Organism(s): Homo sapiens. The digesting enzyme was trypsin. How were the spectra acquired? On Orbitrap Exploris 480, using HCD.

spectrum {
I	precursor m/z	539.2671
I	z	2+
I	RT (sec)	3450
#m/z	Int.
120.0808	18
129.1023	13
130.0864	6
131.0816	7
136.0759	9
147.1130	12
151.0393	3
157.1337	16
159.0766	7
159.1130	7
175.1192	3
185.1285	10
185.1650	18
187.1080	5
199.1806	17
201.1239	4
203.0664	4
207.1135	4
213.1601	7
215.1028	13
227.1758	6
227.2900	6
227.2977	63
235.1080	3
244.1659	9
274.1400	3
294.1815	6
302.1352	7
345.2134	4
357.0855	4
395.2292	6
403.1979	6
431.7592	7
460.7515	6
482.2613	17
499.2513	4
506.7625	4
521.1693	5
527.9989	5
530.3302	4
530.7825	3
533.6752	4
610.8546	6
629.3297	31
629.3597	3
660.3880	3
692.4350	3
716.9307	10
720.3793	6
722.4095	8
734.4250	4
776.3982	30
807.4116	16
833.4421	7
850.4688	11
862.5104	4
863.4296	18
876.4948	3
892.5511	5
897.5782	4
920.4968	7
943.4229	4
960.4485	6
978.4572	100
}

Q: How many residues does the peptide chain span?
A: The peptide is 9 residues long.

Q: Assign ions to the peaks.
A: 147.11: y1 +K; 294.18: y2 +F; 395.23: y3 +T; 482.26: y4 +S; 629.33: y5 +F; 776.40: y6 +F; 863.43: y7 +S; 978.46: y8 +N(deam); 215.10: b2 +VN(deam); 302.14: b3 +S; 129.10: y1-H2O; 130.09: y1-NH3; 960.45: y8-H2O; 187.11: a2; 274.14: a3; 203.07: internal N(deam)S; 207.11: internal SF-CO; 235.11: internal SF; 120.08: imm(F)

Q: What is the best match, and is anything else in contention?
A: VN(deam)SFFSTFK
Confidence: secure